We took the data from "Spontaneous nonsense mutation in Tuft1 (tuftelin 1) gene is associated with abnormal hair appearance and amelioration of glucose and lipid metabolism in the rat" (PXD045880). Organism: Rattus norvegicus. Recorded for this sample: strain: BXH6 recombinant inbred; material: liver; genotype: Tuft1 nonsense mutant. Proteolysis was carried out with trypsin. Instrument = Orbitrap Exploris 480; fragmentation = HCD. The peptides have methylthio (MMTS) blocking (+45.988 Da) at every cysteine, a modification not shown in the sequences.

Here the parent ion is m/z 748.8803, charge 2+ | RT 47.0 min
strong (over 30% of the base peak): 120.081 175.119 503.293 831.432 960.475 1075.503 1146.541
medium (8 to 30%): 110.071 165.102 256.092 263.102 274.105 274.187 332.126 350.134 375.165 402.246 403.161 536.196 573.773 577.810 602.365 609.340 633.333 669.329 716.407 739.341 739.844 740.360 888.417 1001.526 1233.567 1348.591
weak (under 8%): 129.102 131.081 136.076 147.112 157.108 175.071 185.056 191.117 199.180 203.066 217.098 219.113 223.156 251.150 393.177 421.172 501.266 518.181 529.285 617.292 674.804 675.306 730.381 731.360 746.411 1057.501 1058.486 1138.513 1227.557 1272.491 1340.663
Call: RLPYNEDSYLAR (0.90)
Modified residues: none
Molecular formula: C66H101N19O21
Mass error: +2.7 ppm
Source protein: Fatty acid desaturase 6 (Fads6, D3ZEE9)
Precursor neutral mass: 1495.746 Da
Residues whose order the peaks leave open: P3-D7, S8-Y9, L10-A11
Labelled peaks: {"immonium Y": 136.076, "y1-H2O": 157.108, "y1": 175.119, "y5": 609.340, "b10-H2O++": 617.292, "parent-NH3++": 740.360, "b7": 888.417, "b9": 1138.513, "y10": 1227.557, "b10-H2O": 1233.567, "y11": 1340.663}